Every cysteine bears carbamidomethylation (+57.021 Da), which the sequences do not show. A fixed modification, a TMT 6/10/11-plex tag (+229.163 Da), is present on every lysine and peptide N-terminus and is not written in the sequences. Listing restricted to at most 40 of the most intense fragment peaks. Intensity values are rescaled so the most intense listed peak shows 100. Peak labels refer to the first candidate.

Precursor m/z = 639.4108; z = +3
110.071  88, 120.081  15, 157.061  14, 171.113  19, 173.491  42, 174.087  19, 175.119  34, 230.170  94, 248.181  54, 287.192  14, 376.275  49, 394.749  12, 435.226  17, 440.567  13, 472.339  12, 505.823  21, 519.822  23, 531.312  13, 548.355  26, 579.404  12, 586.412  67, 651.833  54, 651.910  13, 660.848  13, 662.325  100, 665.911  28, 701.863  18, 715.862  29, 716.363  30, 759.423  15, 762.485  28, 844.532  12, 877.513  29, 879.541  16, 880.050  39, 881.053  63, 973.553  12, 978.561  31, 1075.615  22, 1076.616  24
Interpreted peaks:
y1 +K 376.28
y3 +PI 586.41
y4++ +K 472.34
y6++ +TL 579.40
b1 +G 287.19
b3 +PF 531.31
b5 +VE 759.42
b7 +TL 973.55
b8++ +K 665.91
imm. F 120.08
cleaved tag 230.17
Match: GPFVETLKPIK
Confidence in the match: 99%
Also possible: none found
PTMs: only the fixed ones
Mass error: -0.5 ppm
Matched intensity: 27%
Bonds covered: 6 of 10
Observed mass: 1915.211 Da

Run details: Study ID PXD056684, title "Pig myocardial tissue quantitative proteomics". This one is from Sus scrofa domesticus. Sample conditions: strain: Large White; material: myocardial tissue. Proteins were digested with trypsin. Spectra from Orbitrap Fusion, fragmentation method HCD.